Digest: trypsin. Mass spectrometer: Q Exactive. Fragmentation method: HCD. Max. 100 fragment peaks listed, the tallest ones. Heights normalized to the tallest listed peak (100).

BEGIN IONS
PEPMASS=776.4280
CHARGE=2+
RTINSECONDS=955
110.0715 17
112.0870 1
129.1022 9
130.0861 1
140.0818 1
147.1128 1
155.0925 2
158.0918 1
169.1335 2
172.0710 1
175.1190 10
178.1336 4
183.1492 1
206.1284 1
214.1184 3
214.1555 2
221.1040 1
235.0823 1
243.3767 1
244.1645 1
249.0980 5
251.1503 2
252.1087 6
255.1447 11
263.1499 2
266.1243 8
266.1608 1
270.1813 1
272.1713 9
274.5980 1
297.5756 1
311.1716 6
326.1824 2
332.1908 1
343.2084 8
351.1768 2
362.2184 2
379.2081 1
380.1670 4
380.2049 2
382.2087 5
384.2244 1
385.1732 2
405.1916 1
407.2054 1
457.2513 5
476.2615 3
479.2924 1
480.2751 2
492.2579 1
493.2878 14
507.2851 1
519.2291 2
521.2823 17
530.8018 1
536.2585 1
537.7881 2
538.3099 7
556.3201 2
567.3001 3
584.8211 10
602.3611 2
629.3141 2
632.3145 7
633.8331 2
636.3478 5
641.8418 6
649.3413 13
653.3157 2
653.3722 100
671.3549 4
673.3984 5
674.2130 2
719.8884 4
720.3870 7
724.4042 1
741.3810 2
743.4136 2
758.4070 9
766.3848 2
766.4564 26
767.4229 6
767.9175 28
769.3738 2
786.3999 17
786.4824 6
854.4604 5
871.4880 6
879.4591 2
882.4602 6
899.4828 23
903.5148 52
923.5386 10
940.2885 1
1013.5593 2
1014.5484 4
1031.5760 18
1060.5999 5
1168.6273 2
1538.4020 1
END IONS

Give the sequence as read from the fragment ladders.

Neutral mass 1550.841 Da (precursor m/z 776.4280, 2+).

Start at 19.018 (water plus a proton) and follow the y series from the C-terminus:
y1 175.1190: +156.1012 = R
y2 272.1713: +97.0523 = P
y3 343.2084: +71.0371 = A
y4 457.2513: +114.0429 = N
y5 556.3201: +99.0688 = V
y6 653.3722: +97.0521 = P
y7 766.4564: +113.0842 = L/I
y8 903.5148: +137.0584 = H
y9 1031.5760: +128.0612 = Q
y10 1168.6273: +137.0513 = H
Interval from the last y ion to the full peptide (MH+): 383.22 = a gap of unknown composition

b fragments, read from the N-terminus, starting with one proton (1.007):
b ion 270.1813: +269.1740 = maybe L/I + R; order not shown
b ion 384.2244: +114.0431 = N
b ion 521.2823: +137.0579 = H
b ion 649.3413: +128.0590 = Q
b ion 786.3999: +137.0586 = H
b ion 899.4828: +113.0829 = L/I

Partial sequence: <gap 269.1740>NHQHLPVNAPR. Read L as L or I.

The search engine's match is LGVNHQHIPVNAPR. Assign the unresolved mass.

269.1740 Da is LGV, whose residues add up to 269.174.
The whole peptide comes to 1550.843 Da, against 1550.841 measured.

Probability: 0.99
Marked peaks:
- 175.12: y1 +R
- 272.17: y2 +P
- 343.21: y3 +A
- 457.25: y4 +N
- 556.32: y5 +V
- 653.37: y6 +P
- 766.46: y7 +I
- 903.51: y8 +H
- 1031.58: y9 +Q
- 1168.63: y10 +H
- 584.82: y10++
- 641.84: y11++ +N
- 719.89: y13++ +GV
- 270.18: b3 +LGV
- 384.22: b4 +N
- 521.28: b5 +H
- 649.34: b6 +Q
- 786.40: b7 +H
- 899.48: b8 +I
- 158.09: y1-NH3
- 255.14: y2-NH3
- 326.18: y3-NH3
- 636.35: y6-NH3
- 1014.55: y9-NH3
- 632.31: b6-NH3
- 769.37: b7-NH3
- 882.46: b8-NH3
- 493.29: a5
- 758.41: a7
- 871.49: a8
- 767.42: prec-H2O++
- 767.92: prec-NH3++
- 214.12: int VN
- 251.15: int HI
- 252.11: int NH
- 266.12: int HQ
- 311.17: int PVN
- 351.18: int VNH
- 379.21: int QHI
- 380.17: int NHQ
- 382.21: int PVNA
- 476.26: int QHIP
- 110.07: H immonium
- 112.09: R-NH3 immonium
- 720.39: y13++ 13C